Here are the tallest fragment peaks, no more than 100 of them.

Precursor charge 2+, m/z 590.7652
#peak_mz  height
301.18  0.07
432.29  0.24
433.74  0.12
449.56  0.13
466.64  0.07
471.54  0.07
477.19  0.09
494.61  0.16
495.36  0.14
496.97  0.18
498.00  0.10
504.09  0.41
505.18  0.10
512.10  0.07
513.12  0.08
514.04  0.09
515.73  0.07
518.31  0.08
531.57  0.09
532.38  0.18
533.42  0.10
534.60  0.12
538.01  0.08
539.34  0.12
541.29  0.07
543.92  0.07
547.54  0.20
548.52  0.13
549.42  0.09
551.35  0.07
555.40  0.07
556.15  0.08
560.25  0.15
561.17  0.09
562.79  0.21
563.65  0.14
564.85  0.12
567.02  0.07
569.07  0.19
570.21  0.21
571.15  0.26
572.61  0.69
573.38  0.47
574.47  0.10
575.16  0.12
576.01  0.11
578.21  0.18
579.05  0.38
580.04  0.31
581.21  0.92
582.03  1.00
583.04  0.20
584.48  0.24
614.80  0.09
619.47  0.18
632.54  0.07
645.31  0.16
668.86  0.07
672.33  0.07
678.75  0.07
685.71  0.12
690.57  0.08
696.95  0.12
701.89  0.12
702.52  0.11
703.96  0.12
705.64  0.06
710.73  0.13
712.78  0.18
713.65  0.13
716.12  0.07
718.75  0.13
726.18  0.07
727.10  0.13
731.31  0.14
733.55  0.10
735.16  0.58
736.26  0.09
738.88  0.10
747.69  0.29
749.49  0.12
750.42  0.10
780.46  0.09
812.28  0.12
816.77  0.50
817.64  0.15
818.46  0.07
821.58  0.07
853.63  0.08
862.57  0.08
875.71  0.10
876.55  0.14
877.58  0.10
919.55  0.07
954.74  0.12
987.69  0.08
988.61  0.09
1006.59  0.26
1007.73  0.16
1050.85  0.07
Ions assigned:
432.29,y3
632.54,y5
747.69,y6
862.57,y7
919.55,y8
504.09,y9^2
547.54,y10^2
749.49,b8
301.18,b4-18
731.31,b8-18
988.61,b10-18 or y9-18
1006.59,y9 or b10
582.03,precursor-18^2
Plausible peptides: {"SSSGDDSLWAR": 0.99}
Mods: none
Theoretical neutral mass: 1179.5156 Da
Precursor mass error: +0.2 ppm
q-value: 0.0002
Protein: Mitochondrial import receptor subunit TOM22 (SELMODRAFT_29395, D8QWQ8)
Neutral mass: 1179.516 Da

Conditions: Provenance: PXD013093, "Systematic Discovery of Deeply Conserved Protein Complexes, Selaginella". Species: Selaginella moellendorffii. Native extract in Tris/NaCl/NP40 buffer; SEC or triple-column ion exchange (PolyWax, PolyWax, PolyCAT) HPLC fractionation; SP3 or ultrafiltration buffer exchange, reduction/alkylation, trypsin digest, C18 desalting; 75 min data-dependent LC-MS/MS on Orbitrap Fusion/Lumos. Experimental condition: run type: fraction series; material: green tissue; extract: native protein extract, size exclusion chromatography; fraction: SEC fraction 12. Peptides were generated by digestion with trypsin. The peptides were measured on Orbitrap Fusion Lumos. Low-resolution MS/MS; allow 0.5 m/z on fragment masses.